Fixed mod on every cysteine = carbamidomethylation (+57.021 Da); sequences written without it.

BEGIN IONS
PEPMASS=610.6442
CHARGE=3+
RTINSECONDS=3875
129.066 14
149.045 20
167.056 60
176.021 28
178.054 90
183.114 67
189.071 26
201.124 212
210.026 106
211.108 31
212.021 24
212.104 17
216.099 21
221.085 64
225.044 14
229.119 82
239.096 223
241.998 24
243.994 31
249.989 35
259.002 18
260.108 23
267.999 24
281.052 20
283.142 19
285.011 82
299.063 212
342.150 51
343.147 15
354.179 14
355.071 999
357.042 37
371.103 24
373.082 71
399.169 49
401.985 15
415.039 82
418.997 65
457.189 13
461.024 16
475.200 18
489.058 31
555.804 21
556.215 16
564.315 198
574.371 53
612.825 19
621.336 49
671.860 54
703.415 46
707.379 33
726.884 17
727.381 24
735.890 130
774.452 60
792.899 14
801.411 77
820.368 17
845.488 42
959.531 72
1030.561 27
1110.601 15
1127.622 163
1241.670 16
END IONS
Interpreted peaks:
574.371  y5
703.415  y6 +E
774.452  y7 +A
845.488  y8 +A
959.531  y9 +N
1030.561  y10 +A
1127.622  y11 +P
564.315  y11^2+
1241.670  y12 +N
621.336  y12^2+
671.860  y13^2+ +T
707.379  y14^2+ +A
735.890  y15^2+ +G
801.411  y16^2+ +M
229.119  b2 +EV
1110.601  y11-NH3
555.804  y11-NH3^2+
612.825  y12-NH3^2+
726.884  y15-H2O^2+
727.381  y15-NH3^2+
792.899  y16-NH3^2+
211.108  b2-H2O
342.150  b3-H2O
399.169  b4-H2O
201.124  a2
260.108  internal MGA
283.142  internal NPA
354.179  internal PANA
Likeliest peptide: EVMGATNPANAAEGTIRK
Reliability: firm
Not ruled out: none
Monoisotopic mass: 1828.9101 Da
Error: +0.3 ppm
Matched intensity: 38%
Backbone bonds with an ion: 12 of 17
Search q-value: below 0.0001

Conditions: The proteins had been digested by trypsin. Instrument for these spectra: Q Exactive.